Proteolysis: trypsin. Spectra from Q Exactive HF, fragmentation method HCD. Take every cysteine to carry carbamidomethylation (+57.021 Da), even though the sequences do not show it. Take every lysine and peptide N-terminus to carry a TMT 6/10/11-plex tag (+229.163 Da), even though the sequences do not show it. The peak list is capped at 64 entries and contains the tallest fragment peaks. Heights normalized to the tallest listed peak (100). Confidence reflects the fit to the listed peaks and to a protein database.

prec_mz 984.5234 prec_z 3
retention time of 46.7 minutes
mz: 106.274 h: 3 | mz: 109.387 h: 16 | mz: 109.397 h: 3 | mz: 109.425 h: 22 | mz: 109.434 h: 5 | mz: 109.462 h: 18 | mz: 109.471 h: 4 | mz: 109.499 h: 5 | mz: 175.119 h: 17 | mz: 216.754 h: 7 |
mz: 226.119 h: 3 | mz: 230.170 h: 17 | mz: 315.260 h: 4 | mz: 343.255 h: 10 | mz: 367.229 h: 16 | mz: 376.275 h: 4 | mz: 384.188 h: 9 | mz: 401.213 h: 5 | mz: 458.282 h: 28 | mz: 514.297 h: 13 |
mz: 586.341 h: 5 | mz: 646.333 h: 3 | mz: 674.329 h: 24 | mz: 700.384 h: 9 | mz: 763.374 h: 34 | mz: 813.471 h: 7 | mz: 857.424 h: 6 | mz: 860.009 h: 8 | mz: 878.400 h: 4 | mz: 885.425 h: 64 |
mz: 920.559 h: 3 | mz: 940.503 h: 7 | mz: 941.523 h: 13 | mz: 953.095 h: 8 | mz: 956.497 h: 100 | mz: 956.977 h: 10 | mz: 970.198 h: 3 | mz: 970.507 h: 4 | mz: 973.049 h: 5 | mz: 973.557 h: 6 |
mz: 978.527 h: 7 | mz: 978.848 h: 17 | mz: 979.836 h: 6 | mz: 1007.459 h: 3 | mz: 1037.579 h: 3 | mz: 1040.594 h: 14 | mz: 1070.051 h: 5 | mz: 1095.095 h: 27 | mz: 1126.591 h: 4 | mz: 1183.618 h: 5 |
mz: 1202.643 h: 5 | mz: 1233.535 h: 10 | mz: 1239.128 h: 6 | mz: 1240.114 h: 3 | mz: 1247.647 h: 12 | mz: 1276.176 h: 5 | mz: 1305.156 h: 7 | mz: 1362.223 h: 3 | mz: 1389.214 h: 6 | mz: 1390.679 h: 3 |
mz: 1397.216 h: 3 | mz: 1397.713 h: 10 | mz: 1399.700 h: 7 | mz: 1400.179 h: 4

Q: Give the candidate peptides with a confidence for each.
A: LDQNIQVPGALLARPEEDSQFPER (confidence 99%)

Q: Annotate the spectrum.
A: 175.119 -> y1, 226.119 -> PGA internal, 230.170 -> whole tag, 315.260 -> a1, 343.255 -> b1, 384.188 -> y3-NH3, 401.213 -> y3, 458.282 -> b2, 586.341 -> b3, 700.384 -> b4, 763.374 -> y6, 813.471 -> b5, 860.009 -> b14++, 878.400 -> y7, 941.523 -> b6, 956.497 -> y17++, 973.049 -> b16++, 973.557 -> b16++ 13C, 978.527 -> precursor-H2O+++, 978.848 -> precursor-NH3+++, 1007.459 -> y8, 1037.579 -> b17++, 1040.594 -> b7, 1070.051 -> y19++, 1095.095 -> b18++, 1126.591 -> y20++, 1183.618 -> y21++, 1202.643 -> b20++, 1233.535 -> y10, 1239.128 -> y22-NH3++, 1247.647 -> y22++, 1276.176 -> b21++, 1305.156 -> y23++, 1389.214 -> b23++

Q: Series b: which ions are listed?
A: b1, b2, b3, b4, b5, b6, b7, b14, b16, b17, b18, b20, b21 and b23.

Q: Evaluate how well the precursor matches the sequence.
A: Against the calculated m/z of 984.5190, the error is +4.5 ppm.

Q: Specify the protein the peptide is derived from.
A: Golgi membrane protein 1 (Golm1, A0ABK0M4C4), residues 356 to 379; number of other genes with the same peptide: 1.